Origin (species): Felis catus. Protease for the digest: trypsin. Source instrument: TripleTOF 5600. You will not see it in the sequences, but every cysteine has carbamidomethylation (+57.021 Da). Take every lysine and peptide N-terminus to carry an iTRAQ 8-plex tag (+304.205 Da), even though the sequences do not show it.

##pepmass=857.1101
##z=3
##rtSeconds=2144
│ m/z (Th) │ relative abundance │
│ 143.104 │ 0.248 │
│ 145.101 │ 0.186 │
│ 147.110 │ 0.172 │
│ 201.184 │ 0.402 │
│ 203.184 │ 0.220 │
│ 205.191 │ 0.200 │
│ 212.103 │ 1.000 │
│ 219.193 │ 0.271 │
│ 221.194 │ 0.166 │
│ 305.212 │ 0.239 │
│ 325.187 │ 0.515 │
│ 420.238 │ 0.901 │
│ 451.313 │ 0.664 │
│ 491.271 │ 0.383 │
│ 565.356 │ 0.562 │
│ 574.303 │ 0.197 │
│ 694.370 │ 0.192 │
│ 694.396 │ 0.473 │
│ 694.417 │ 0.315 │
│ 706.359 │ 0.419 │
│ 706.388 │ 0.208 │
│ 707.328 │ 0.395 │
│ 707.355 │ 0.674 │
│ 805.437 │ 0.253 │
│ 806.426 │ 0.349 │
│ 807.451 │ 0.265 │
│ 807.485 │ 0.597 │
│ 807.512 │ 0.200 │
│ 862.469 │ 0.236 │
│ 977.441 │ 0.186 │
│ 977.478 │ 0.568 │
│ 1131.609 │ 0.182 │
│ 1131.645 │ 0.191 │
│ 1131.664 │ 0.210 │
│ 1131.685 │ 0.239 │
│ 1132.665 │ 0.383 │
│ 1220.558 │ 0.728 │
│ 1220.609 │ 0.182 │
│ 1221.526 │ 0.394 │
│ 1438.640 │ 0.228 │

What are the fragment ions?
| m/z | ion |
|---|---|
| 212.103 | internal-PN |
| 305.212 | cleaved tag |
| 325.187 | internal-PNI |
| 420.238 | b1 |
| 451.313 | y1 |
| 491.271 | b2 |
| 565.356 | y2 |
| 574.303 | b3-H2O |
| 694.396 | y3 |
| 706.359 | b4 |
| 805.437 | b5 |
| 807.485 | y4 |
| 862.469 | b6 |
| 977.478 | b7 |
| 1131.664 | y7 |
| 1220.558 | b10 |
| 1438.640 | b12 |

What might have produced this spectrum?
DATNVGDEGGFAPNILENK (0.99)

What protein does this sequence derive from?
phosphopyruvate hydratase (ENO1, A0ABI8AHC4), residues 203 to 221.

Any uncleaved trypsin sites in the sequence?
Count: 0.